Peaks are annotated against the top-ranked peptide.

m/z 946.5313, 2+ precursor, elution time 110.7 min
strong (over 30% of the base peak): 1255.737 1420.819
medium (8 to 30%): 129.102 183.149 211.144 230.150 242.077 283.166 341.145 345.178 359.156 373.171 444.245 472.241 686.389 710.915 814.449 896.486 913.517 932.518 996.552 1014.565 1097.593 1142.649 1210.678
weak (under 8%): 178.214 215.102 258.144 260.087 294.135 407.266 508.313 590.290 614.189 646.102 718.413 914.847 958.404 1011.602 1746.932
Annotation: {"y3": 407.266, "y4": 508.313, "y8": 996.552, "y9": 1097.593, "y10": 1210.678, "y12": 1420.819, "y12 2+": 710.915, "b2": 215.102, "b4": 359.156, "b5": 472.241, "y6-NH3": 718.413, "b4-H2O": 341.145, "a5": 444.245, "int(IP-CO)": 183.149, "int(IP)": 211.144, "int(TK)": 230.150, "int(DSG-H2O)": 242.077, "int(SGI)": 258.144, "int(DSG)": 260.087, "int(DSGI)": 373.171, "int(PLLTNF)": 686.389}
Proposed peptide: VDSGIPLLTNFQVTKLF
Chance of being right: 0.99
Modified residues: none
Molecular formula: C89H142N20O25
Theoretical neutral mass: 1891.0455 Da
Mass error: +1.3 ppm
Share of listed intensity explained: 63%
Bond coverage: 8 of 16
Source protein: Carbamoyl-phosphate synthase [ammonia], mitochondrial (CPS1, P31327)
Organism: Homo sapiens
Neutral mass: 1891.048 Da
Order taken from the database: V1-D2, S3-G4, P6-L7, N10-V13, K15-F17

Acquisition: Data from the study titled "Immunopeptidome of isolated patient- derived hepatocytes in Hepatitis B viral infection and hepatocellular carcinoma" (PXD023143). Organism of origin: Homo sapiens. Conditions of this sample: extract: HLA-I bound peptides (immunoprecipitation). The spectra come from peptides that were not subjected to protease digestion. Data were collected with HCD fragmentation on Orbitrap Fusion Lumos.